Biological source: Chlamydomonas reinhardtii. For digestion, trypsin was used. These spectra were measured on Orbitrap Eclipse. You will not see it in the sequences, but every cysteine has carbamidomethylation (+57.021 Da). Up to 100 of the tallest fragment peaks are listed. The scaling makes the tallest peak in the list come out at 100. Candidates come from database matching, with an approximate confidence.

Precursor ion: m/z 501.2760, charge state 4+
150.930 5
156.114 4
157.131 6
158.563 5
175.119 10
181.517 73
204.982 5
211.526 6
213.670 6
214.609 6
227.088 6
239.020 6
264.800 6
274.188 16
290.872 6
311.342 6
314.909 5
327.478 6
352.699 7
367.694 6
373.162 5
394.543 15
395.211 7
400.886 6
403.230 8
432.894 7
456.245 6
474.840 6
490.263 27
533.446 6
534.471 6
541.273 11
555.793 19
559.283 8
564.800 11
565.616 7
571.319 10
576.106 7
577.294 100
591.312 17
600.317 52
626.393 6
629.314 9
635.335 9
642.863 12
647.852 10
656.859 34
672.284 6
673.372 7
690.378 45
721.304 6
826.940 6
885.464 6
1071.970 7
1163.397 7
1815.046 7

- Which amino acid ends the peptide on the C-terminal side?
  Arginine, i.e. R.

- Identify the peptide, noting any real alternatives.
  1. KLEEEKGAAATALLSSEVR (confidence 99%)

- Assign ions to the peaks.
  175.119 y1 | 274.188 y2 | 403.230 y3 | 490.263 y4 | 555.793 b11-H2O^2 | 559.283 y5-H2O | 564.800 b11^2 | 577.294 y5 | 591.312 b12-H2O^2 | 600.317 b12^2 | 629.314 b5 | 647.852 b13-H2O^2 | 656.859 b13^2 | 690.378 y6 | 885.464 b8